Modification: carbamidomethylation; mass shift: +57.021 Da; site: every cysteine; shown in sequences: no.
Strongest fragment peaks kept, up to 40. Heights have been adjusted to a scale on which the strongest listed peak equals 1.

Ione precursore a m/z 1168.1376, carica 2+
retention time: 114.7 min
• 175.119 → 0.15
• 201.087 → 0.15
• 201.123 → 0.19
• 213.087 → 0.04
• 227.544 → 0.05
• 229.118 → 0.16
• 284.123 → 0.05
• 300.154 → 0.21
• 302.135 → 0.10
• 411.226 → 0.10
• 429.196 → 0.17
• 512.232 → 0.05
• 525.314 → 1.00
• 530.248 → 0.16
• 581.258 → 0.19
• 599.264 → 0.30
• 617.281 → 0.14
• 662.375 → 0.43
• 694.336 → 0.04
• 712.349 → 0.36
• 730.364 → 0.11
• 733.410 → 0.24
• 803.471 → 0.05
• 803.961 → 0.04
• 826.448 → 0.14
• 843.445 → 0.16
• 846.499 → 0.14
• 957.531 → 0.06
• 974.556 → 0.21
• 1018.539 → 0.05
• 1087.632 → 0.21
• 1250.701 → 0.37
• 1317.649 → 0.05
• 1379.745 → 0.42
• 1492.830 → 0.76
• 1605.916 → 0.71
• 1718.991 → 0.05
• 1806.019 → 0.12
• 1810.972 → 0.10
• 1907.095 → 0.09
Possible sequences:
#1 DIAETSIIIEYLQLAHPGPVR - high
Chemical formula: C106H171N27O32
Precursor mass error: +1.0 ppm
Share of listed intensity explained: 91%
Backbone bonds with an ion: 16 of 20
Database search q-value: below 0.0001
Species: Myxococcus xanthus
Order taken from the database: D1-I2, P17-V20
Explained peaks:
y5: 525.31
y13: 1492.83
y14: 1605.92
y6: 662.38
y12: 1379.75
y11: 1250.70
b7-H2O: 712.35
b6-H2O: 599.26
y7: 733.41
y10: 1087.63
y9: 974.56
b3: 300.15
a2: 201.12
b4: 429.20
b8: 843.45
b2: 229.12
b5: 530.25
y1: 175.12
int AE: 201.09
b6: 617.28
y8: 846.50
y16: 1806.02
b7: 730.36
b16: 1810.97
int AET: 302.14
y17: 1907.10
y9-NH3: 957.53
y14^2: 803.47
y15: 1718.99
int AET-H2O: 284.12
b5-H2O: 512.23

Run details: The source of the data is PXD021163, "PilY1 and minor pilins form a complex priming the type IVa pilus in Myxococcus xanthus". The biological material was derived from Myxococcus xanthus DK 1622. Proteins were digested with trypsin. MS instrument: Q Exactive.